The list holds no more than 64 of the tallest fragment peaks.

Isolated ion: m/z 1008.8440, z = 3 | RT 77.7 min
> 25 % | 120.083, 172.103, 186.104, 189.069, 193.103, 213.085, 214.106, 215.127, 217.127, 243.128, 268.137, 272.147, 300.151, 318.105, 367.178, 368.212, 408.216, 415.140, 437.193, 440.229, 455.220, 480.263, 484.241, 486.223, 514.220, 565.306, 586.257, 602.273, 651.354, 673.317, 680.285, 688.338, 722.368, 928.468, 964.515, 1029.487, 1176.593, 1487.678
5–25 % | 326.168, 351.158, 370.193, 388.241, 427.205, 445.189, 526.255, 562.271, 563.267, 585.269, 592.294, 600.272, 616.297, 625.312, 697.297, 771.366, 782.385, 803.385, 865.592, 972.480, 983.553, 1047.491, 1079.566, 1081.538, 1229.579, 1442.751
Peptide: KKMPDSDVAGQANVFIFPDLEAGNIGYK [60%]; alternatively none of these [40%]
Neutral mass: 3023.510 Da
Explained peaks: 1176.593: y11, 651.354: y6, 120.083: immonium F, 1029.487: b10, 964.515: y9, 388.241: b3, 972.480: b9

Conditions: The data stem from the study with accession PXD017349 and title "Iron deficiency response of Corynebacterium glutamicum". The sample under study is from Corynebacterium glutamicum ATCC 13032. Recorded for this sample: strain: ATCC 13032; genotype: wild type; material: cells; medium: glucose minimal medium; time: late exponential phase; treatment: regular iron; dose: 36 µM iron. Digestion enzyme: trypsin. The mass spectrometer used for acquisition was TripleTOF 6600.